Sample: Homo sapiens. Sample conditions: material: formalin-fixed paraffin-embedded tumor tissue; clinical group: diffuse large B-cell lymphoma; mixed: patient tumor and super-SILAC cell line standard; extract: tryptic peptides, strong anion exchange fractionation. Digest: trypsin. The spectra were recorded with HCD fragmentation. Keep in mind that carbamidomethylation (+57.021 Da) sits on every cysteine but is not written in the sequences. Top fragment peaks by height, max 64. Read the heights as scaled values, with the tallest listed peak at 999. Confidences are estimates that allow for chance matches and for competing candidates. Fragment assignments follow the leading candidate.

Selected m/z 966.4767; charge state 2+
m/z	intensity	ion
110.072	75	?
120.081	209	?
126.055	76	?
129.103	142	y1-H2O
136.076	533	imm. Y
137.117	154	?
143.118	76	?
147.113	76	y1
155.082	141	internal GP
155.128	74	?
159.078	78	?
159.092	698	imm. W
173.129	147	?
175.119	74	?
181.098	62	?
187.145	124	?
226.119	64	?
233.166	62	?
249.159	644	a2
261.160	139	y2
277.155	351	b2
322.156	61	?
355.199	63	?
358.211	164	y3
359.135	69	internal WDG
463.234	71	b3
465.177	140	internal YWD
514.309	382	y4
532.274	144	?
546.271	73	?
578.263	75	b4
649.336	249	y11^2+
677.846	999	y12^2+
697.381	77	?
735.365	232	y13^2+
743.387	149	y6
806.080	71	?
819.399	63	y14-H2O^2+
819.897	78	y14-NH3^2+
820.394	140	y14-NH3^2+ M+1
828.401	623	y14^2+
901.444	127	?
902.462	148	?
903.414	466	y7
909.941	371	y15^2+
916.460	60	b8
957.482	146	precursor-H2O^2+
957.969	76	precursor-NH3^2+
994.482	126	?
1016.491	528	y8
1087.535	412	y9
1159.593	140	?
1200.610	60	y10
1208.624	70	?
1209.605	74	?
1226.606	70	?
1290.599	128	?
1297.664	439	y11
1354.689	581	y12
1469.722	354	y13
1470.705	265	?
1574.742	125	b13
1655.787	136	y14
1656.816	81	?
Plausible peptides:
1) IYWDGPLALCNDRPNK: 0.99
Chemical formula: C86H130N24O25S; Calculated monoisotopic mass: 1930.9360 Da; Precursor error: +1.5 ppm; Explained intensity: 77%; Bond coverage: 14 of 15; Species: Homo sapiens